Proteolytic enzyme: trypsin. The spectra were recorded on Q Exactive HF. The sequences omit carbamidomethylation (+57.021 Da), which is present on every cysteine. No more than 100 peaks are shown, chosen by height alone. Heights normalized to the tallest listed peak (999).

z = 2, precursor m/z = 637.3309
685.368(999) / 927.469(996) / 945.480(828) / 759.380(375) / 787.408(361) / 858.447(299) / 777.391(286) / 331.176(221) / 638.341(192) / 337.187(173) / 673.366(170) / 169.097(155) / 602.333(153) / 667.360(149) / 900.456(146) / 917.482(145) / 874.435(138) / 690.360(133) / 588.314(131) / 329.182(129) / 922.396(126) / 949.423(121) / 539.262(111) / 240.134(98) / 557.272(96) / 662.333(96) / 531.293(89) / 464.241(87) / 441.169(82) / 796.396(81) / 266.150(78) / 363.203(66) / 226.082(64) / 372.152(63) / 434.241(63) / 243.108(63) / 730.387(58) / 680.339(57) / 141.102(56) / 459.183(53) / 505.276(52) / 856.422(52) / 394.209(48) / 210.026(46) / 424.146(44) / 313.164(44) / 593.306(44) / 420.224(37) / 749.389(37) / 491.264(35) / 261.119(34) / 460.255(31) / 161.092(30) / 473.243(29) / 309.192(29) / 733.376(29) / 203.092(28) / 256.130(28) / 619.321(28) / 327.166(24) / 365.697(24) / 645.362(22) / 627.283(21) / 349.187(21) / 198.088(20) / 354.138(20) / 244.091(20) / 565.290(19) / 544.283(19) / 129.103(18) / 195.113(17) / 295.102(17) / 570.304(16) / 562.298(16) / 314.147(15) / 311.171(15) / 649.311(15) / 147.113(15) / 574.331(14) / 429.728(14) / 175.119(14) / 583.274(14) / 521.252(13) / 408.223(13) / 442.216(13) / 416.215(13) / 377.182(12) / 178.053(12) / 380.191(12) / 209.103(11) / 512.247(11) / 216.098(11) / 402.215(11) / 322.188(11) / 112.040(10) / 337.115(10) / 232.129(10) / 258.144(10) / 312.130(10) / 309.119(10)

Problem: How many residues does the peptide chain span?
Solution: Number of residues: 16.

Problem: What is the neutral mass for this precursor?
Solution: First m/z − 1.00728, then × 2: 1272.647 Da.

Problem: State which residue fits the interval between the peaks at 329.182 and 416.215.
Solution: For a gap of 87.033, the match is serine (S), with residue mass 87.032.

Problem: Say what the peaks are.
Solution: 161.092: y2 | 232.129: y3 | 329.182: y4 | 416.215: y5 | 169.097: b2 | 266.150: b3 | 363.203: b4 | 460.255: b5 | 531.293: b6 | 602.333: b7 | 673.366: b8 | 730.387: b9 | 787.408: b10 | 858.447: b11 | 945.480: b12 | 311.171: y4-H2O | 796.396: y11-H2O | 927.469: b12-H2O | 141.102: a2 | 917.482: a12 | 195.113: internal PP | 198.088: internal GAS-H2O | 216.098: internal GAS | 240.134: internal PAA | 256.130: internal ASP | 327.166: internal ASPA | 337.187: internal PPAA | 408.223: internal PPAAA | 434.241: internal PPPAA | 505.276: internal PPPAAA

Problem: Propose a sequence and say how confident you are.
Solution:
1. APPPPAAAGGASPAAA, high

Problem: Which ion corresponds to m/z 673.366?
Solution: Ion: b8. m/z: 673.366. Corresponds to the first 8 residues (APPPPAAA), charge 1+.

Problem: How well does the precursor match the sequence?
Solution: Theoretical m/z = 637.3304, thus error = +0.8 ppm.

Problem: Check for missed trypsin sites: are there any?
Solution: Count: 0.